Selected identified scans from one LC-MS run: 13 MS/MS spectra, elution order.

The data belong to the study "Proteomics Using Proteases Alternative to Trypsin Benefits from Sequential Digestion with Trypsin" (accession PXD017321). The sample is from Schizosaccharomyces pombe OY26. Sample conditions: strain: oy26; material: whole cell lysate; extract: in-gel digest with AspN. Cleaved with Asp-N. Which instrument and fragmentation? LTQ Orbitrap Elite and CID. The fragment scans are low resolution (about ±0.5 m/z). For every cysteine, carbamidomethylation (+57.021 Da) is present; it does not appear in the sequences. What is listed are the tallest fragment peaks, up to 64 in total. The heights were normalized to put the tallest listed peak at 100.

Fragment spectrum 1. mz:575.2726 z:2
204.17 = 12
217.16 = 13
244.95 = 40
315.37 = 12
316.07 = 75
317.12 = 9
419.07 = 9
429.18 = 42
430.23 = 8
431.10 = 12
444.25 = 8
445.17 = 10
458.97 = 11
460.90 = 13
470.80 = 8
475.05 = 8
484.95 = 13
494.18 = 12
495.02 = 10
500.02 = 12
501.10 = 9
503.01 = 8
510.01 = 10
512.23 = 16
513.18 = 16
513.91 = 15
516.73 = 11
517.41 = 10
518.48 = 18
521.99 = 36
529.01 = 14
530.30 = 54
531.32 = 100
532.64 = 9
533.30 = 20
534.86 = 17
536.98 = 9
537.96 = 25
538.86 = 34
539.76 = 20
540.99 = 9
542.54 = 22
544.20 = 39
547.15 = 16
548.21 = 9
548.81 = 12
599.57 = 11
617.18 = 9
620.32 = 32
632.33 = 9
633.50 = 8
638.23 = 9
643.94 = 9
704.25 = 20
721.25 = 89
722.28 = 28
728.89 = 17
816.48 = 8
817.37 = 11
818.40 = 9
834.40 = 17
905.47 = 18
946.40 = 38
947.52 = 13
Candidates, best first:
1) DEALTSNSKNA, probability 99%
Explained peaks:
204.17: y2+
244.95: b2+
316.07: b3+
419.07: y4+
429.18: b4+
430.23: b4+ isotope
512.23: b5-H2O+
530.30: b5+
533.30: y5+
617.18: b6+
620.32: y6+
704.25: y7-NH3+
721.25: y7+
722.28: y7+ isotope
817.37: y8-NH3+
834.40: y8+
905.47: y9+
946.40: b9+
947.52: b9+ isotope

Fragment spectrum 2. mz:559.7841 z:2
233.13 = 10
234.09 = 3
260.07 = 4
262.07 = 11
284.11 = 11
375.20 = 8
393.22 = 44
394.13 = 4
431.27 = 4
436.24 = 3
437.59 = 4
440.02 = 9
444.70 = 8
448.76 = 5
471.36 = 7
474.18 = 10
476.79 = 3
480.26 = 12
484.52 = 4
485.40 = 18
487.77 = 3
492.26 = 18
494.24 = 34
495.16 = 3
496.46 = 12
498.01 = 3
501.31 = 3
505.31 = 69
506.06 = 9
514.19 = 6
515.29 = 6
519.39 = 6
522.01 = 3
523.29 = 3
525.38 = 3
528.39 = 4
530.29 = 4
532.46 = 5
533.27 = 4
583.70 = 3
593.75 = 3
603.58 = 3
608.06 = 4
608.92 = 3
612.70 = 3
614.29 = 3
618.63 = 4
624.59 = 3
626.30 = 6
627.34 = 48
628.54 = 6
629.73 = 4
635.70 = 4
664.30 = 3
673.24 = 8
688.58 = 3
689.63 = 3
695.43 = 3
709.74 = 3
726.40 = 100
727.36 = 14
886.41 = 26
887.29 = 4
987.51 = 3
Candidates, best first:
1) DNRQIVCTL, probability 99%
Explained peaks:
233.13: y2+
375.20: y3-H2O+
393.22: y3+
394.13: y3+ isotope
474.18: y4-H2O+
485.40: b8-H2O++
492.26: y4+
494.24: b8++
514.19: b4+
627.34: b5+
628.54: b5+ isotope
726.40: b6+
727.36: b6+ isotope
886.41: b7+
887.29: b7+ isotope
987.51: b8+

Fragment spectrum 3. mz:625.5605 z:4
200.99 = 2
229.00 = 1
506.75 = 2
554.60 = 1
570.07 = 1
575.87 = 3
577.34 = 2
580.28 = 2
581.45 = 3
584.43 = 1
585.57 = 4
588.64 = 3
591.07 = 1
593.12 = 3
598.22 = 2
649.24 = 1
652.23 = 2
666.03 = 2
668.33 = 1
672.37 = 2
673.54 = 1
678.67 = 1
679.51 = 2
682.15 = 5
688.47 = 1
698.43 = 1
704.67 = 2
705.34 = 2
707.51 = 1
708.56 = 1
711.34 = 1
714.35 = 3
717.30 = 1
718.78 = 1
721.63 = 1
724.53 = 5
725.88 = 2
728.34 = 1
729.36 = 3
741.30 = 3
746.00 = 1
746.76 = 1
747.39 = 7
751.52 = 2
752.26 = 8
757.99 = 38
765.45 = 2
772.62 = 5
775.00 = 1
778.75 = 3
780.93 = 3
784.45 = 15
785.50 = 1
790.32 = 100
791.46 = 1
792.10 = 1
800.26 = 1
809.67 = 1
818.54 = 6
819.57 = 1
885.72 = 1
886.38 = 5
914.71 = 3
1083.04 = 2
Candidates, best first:
1) DLTGSYKVPYHPEGPEGPKWEL, probability 99%
Explained peaks:
672.37: y5+
729.36: y6+
757.99: y20+++
784.45: b21-H2O+++ or b21-NH3+++
790.32: b21+++
818.54: y14++
914.71: b17++

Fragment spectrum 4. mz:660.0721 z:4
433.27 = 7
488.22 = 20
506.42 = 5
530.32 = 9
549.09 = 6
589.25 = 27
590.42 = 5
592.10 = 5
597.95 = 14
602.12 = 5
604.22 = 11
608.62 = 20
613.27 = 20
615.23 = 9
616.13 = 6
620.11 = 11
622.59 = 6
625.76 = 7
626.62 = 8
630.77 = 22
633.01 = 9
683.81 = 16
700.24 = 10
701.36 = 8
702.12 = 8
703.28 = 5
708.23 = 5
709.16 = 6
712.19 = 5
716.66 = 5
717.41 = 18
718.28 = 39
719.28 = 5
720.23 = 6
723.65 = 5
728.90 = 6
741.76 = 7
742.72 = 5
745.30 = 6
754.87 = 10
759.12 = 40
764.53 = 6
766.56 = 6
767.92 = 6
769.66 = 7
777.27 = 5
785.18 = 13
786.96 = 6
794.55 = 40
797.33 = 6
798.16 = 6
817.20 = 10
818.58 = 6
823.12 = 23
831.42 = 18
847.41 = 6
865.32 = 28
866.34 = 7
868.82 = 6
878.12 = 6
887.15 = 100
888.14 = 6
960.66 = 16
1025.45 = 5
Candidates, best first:
1) DFLEREKLALGEDAGQFETPEDK, probability 99%
Explained peaks:
488.22: y4+
589.25: y5+
590.42: y5+ isotope
608.62: b10++
700.24: y6-H2O+
718.28: y6+
719.28: y6+ isotope
754.87: y20+++
759.12: b13++
794.55: b14++
823.12: b15++
865.32: y7+
866.34: y7+ isotope
887.15: b16++
960.66: b17++

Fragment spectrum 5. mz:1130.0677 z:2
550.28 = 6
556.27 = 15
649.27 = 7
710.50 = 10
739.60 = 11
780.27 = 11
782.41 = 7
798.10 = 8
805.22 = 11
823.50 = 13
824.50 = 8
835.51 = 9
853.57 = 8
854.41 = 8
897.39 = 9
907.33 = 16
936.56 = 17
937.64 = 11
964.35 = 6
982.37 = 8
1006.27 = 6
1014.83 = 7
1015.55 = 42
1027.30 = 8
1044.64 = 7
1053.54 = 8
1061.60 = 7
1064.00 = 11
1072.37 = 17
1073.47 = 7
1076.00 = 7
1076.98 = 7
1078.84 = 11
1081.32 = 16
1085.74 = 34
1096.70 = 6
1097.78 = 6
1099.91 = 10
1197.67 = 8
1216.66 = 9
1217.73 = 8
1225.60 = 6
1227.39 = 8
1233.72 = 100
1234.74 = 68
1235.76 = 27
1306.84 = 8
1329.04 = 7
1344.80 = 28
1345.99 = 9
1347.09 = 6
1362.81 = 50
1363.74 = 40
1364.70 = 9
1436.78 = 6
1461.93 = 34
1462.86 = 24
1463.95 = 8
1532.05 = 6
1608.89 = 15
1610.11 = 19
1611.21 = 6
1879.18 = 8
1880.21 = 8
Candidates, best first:
1) DDSEGFFVEPTVLLSKNPKH, probability 99%
Explained peaks:
710.50: y6+
780.27: b7-H2O+
805.22: y14++
823.50: y7+
824.50: y7+ isotope
897.39: b8+
907.33: y16++
936.56: y8+
937.64: y8+ isotope
1216.66: y11-NH3+
1217.73: y11-NH3+ isotope
1233.72: y11+
1234.74: y11+ isotope
1344.80: y12-H2O+
1345.99: y12-H2O+ isotope
1362.81: y12+
1363.74: y12+ isotope
1436.78: b13+
1461.93: y13+
1462.86: y13+ isotope
1608.89: y14+

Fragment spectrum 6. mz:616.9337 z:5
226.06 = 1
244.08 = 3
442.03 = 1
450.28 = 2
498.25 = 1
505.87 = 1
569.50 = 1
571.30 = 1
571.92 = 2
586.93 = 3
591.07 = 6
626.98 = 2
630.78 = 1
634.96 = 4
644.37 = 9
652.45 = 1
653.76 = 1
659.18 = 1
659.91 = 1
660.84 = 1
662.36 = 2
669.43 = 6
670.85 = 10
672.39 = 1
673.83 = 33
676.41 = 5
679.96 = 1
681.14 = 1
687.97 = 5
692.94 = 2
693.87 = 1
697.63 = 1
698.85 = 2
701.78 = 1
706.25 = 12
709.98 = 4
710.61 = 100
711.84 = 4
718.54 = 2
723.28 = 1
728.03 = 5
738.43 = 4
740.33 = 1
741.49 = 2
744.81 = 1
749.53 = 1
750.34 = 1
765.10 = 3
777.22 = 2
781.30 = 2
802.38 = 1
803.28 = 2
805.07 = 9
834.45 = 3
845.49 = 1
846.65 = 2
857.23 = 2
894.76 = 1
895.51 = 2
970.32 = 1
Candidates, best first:
1) DQFGVELGKKLAKNVLAQLETKGDVENH, probability 90%
Explained peaks:
244.08: b2+
450.28: y8++
670.85: y12++
676.41: b6+

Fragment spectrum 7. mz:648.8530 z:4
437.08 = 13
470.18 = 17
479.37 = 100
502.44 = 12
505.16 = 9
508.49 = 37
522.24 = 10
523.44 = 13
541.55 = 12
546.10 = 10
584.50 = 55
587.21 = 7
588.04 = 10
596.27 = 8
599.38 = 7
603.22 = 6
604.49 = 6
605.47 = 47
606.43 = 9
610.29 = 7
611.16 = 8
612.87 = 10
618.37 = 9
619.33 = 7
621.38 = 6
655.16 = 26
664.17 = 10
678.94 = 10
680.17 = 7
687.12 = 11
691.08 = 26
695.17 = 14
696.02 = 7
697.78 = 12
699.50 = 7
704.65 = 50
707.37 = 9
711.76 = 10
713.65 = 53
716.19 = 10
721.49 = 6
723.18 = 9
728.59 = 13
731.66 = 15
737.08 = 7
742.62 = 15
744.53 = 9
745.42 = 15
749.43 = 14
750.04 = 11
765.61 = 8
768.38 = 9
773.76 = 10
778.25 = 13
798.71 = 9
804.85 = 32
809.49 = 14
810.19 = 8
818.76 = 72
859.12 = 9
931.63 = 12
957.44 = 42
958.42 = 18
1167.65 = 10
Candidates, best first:
1) DVKSPEKAIATVSVPLPELLHEGY, probability 90%
Explained peaks:
479.37: y8++
505.16: y4+
508.49: b15+++
584.50: y10++
618.37: y5+
664.17: b13++
704.65: b14-H2O++
713.65: b14++
804.85: b23+++
818.76: b16++
931.63: b18++
957.44: y8+
958.42: y8+ isotope
1167.65: y10+

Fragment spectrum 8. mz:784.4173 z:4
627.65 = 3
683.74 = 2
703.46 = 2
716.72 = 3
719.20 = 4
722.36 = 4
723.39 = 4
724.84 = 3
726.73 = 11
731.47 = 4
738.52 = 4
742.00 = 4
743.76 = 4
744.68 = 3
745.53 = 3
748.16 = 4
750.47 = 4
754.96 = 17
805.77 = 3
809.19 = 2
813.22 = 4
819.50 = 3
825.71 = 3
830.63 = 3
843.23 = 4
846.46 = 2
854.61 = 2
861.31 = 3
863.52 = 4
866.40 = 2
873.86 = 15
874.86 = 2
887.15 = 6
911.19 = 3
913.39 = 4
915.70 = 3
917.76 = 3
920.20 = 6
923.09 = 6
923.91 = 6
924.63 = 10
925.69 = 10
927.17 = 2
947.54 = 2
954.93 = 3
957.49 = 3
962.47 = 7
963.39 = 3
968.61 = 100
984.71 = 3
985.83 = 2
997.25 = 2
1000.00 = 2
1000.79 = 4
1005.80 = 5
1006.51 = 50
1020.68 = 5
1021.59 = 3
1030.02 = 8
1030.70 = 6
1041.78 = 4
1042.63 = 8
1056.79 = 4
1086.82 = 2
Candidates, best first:
1) DIYTAVDKVLTEGKVLTPDLGGKSGTNEIT, probability 90%
Explained peaks:
873.86: b16++
968.61: b28+++

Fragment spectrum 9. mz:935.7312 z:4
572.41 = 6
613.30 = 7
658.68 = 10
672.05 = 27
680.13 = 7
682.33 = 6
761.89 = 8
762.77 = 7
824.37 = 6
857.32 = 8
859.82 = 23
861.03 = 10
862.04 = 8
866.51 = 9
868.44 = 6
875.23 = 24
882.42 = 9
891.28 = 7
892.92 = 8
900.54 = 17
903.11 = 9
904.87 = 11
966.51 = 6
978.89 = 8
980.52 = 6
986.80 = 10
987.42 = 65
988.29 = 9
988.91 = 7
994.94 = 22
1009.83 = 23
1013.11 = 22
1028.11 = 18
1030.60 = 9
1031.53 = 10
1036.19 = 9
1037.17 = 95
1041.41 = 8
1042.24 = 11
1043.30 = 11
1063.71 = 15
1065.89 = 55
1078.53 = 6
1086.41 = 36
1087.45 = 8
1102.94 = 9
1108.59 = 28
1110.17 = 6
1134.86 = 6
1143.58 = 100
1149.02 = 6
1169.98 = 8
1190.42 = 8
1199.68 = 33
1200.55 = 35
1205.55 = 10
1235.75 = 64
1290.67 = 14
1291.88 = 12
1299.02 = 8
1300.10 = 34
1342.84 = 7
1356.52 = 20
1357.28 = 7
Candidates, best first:
1) (ac)-MDEKGLSNILQALNVVHSPESSRETRFSAQQLL, probability 90%
Explained peaks:
672.05: b12++
761.89: y13++
987.42: y17++
1030.60: b9+
1063.71: y9+
1065.89: y29+++
1086.41: y19++
1108.59: y30+++
1143.58: b10+
1199.68: y21++
1342.84: b12+

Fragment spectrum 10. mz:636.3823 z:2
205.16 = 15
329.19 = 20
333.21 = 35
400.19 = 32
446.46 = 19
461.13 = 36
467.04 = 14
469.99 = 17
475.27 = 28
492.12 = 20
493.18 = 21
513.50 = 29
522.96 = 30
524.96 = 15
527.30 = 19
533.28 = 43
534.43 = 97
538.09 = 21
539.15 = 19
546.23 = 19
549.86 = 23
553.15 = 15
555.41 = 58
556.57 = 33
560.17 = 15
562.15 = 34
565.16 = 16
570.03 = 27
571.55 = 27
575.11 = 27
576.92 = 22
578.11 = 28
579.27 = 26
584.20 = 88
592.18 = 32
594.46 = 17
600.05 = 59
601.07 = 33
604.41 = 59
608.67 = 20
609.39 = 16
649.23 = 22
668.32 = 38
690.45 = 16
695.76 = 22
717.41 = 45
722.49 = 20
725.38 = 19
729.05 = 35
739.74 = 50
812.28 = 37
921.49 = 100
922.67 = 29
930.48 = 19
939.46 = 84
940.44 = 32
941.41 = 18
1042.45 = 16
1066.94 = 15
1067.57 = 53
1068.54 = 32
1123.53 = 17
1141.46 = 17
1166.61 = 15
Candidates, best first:
1) DLINVLASIKVS, probability 99%
Explained peaks:
205.16: y2+
333.21: y3+
527.30: a5+
533.28: y5+
534.43: b10++
555.41: b5+
604.41: y6+
668.32: b6+
717.41: y7+
921.49: b9-H2O+
922.67: b9-H2O+ isotope
930.48: y9+
939.46: b9+
940.44: b9+ isotope
1067.57: b10+
1068.54: b10+ isotope
1166.61: b11+

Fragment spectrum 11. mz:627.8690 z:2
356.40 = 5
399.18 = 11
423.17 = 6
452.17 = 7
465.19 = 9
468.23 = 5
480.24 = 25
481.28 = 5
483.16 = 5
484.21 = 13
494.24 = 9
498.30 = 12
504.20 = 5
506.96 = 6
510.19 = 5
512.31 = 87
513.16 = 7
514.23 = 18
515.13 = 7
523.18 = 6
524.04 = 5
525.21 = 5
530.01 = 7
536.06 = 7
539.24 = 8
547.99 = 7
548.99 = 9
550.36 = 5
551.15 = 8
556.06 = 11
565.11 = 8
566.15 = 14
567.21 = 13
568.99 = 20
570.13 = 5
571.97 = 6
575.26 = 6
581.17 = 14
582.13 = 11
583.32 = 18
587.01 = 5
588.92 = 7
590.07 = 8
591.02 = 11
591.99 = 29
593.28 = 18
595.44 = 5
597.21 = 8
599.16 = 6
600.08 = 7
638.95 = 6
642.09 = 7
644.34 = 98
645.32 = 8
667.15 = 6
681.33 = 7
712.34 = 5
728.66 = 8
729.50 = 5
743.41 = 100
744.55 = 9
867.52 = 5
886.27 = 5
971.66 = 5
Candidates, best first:
1) GILDIVPTGVITG, probability 90%
Explained peaks:
399.18: b4+
484.21: a5+
494.24: b5-H2O+
512.31: b5+
513.16: b5+ isotope
593.28: b6-H2O+
644.34: y7+
645.32: y7+ isotope
743.41: y8+
744.55: y8+ isotope
971.66: y10+

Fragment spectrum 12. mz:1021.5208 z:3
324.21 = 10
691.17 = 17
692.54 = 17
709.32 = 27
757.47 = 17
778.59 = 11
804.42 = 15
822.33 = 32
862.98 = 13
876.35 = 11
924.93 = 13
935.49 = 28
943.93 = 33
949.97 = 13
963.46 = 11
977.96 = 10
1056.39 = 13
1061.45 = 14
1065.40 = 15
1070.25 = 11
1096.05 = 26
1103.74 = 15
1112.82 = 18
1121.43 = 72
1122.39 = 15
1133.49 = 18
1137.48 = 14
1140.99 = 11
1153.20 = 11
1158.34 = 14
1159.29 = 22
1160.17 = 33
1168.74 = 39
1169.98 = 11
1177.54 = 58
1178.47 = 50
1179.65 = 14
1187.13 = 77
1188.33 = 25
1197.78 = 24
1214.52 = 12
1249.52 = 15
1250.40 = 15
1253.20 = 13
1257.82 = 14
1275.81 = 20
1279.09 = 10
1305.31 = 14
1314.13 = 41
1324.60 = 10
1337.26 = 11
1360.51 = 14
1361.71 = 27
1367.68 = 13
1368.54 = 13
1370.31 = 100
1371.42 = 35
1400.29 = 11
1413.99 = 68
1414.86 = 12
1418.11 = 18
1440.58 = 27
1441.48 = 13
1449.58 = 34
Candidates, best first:
1) DTLSGSEGPSIGIALSGGGLRAMILGSGALSAM(ox), probability 90%
Explained peaks:
324.21: y3+
709.32: y8+
804.42: y9-H2O+
822.33: y9+
924.93: y20++
935.49: y10+
963.46: b21++
1121.43: b24++
1137.48: y12+
1168.74: b25-H2O++
1177.54: b25++
1187.13: y26++
1214.52: b13+
1249.52: b27++
1314.13: b29++
1367.68: y30++
1370.31: b30++
1413.99: b31++
1449.58: b32++

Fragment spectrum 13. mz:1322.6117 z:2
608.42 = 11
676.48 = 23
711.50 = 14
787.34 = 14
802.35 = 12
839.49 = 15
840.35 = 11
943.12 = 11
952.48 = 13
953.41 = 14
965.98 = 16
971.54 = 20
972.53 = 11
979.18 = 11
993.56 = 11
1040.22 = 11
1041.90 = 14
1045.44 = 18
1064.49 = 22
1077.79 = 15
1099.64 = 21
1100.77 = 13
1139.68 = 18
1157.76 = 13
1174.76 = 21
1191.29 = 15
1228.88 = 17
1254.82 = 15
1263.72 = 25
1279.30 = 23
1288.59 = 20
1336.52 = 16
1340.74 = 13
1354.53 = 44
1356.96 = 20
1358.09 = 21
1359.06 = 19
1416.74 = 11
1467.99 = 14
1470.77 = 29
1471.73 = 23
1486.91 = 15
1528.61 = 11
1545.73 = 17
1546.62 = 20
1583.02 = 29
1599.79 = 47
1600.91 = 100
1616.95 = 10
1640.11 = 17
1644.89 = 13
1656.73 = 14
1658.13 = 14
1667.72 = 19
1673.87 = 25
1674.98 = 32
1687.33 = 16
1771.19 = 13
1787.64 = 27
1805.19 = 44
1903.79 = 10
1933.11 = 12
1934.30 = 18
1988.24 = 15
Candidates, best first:
1) DDKVSLEALQEELEGFEDYVQST, probability 90%
Explained peaks:
787.34: b7+
953.41: b9-H2O+
971.54: b9+
972.53: b9+ isotope
1045.44: y9+
1099.64: b10+
1100.77: b10+ isotope
1174.76: y10+
1340.74: b12-NH3+
1416.74: y12+
1470.77: b13+
1471.73: b13+ isotope
1528.61: y13-NH3+
1545.73: y13+
1546.62: y13+ isotope
1599.79: b14+
1656.73: b15+ or y14-NH3+
1673.87: y14+
1674.98: y14+ isotope
1933.11: b17+